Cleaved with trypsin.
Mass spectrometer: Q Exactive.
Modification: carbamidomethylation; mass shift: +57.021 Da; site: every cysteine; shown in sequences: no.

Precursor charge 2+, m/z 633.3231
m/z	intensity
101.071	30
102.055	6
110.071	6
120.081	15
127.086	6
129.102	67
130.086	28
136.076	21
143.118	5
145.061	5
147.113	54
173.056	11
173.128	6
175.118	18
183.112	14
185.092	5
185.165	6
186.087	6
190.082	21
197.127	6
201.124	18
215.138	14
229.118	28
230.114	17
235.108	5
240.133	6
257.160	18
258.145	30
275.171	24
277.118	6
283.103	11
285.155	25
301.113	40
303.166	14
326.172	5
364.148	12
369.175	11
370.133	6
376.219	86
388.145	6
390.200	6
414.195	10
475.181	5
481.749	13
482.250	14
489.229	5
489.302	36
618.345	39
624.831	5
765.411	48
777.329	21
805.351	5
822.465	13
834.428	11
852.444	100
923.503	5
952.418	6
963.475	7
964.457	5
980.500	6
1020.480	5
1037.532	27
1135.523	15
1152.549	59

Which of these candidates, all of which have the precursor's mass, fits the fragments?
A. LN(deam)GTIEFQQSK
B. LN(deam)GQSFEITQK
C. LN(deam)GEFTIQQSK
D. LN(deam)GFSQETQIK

B = LN(deam)GQSFEITQK. Matched b and y fragment ions: 5 for A, 12 for B, 5 for C and 8 for D.

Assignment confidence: high
Interpreted peaks:
852.444 y7
376.219 y3
129.102 y1-H2O
1152.549 y10
147.113 y1
765.411 y6
301.113 N(deam)GQ internal
618.345 y5
489.302 y4
258.145 a3
101.071 immonium Q
130.086 y1-NH3
229.118 b2
1037.532 y9
275.171 y2
201.124 a2
257.160 y2-H2O
230.114 TQ internal
120.081 immonium F
1135.523 y10-NH3
215.138 IT internal
482.250 y8-H2O(2+) iso1
481.749 y8-H2O(2+)
364.148 SFE internal
173.056 N(deam)G internal
834.428 y7-H2O
414.195 b4
963.475 y8-NH3
980.500 y8
388.145 N(deam)GQS internal
277.118 FE internal
197.127 IT-H2O internal
186.087 GQ internal
102.055 immonium E
390.200 FEI internal
235.108 SF internal
145.061 N(deam)G-CO internal